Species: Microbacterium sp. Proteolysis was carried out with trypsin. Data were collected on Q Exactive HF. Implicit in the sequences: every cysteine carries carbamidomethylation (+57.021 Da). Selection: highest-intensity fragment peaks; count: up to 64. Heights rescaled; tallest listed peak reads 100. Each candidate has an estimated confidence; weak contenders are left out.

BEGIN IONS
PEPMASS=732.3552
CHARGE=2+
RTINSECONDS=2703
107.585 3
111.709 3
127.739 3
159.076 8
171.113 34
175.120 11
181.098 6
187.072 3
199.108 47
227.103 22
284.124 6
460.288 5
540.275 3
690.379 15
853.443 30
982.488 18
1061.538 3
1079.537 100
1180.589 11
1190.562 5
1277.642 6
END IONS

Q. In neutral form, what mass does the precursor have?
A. 1462.696 Da, which is the difference m/z − 1.00728 multiplied by 2.

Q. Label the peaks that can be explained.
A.
y1: 175.120
y4: 460.288
y6: 690.379
y7: 853.443
y8: 982.488
y9: 1079.537
y9++: 540.275
y10: 1180.589
y11: 1277.642
b2: 187.072
b3: 284.124
y9-H2O: 1061.538
a2: 159.076
int(PT-CO): 171.113
int(PT-H2O): 181.098
int(PT): 199.108
int(PE): 227.103

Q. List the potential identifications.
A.
1. DAPTPEYTEATLR (0.99)

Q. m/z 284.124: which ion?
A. Peak at m/z 284.124, assigned b3: the first 3 residues (DAP), charge 1+.

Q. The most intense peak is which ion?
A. That's y9 at m/z 1079.537, in other words the last 9 residues (PEYTEATLR), charge 1+.

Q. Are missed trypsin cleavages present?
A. No.

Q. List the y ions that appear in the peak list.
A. y1, y4, y6, y7, y8, y9, y10 and y11.